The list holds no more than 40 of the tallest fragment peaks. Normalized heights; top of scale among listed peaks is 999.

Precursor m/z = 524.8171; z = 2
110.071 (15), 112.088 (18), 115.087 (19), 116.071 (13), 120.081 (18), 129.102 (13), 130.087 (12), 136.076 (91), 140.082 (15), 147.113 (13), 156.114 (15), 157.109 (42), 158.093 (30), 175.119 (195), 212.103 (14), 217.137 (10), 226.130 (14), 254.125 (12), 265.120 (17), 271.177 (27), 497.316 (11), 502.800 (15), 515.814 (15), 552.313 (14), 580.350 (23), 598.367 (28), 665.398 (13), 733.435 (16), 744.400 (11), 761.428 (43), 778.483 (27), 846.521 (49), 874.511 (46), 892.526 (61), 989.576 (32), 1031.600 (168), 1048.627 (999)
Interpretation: RNLLTYLR
Confidence in the match: 99%
Precursor error: +0.7 ppm
Bonds covered: 7 of 7
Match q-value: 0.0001
Protein: Small ribosomal subunit protein uS15 (rpsO, P21473)
Order taken from the database: none
What each peak is:
110.071 15 none
112.088 18 immonium R-NH3
115.087 19 none
116.071 13 none
120.081 18 none
129.102 13 none
130.087 12 none
136.076 91 immonium Y
140.082 15 none
147.113 13 none
156.114 15 none
157.109 42 y1-H2O+
158.093 30 y1-NH3+
175.119 195 y1+
212.103 14 none
217.137 10 none
226.130 14 none
254.125 12 b2-NH3+
265.120 17 none
271.177 27 y2-NH3+
497.316 11 b4+
502.800 15 none
515.814 15 precursor-H2O++
552.313 14 y4+
580.350 23 b5-H2O+
598.367 28 b5+
665.398 13 y5+
733.435 16 a6+
744.400 11 b6-NH3+
761.428 43 b6+
778.483 27 y6+
846.521 49 a7+
874.511 46 b7+
892.526 61 y7+
989.576 32 none
1031.600 168 none
1048.627 999 precursor+

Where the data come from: The material is from Bacillus subtilis subsp. subtilis str. 168. Digested with trypsin. Instrument used: Q Exactive.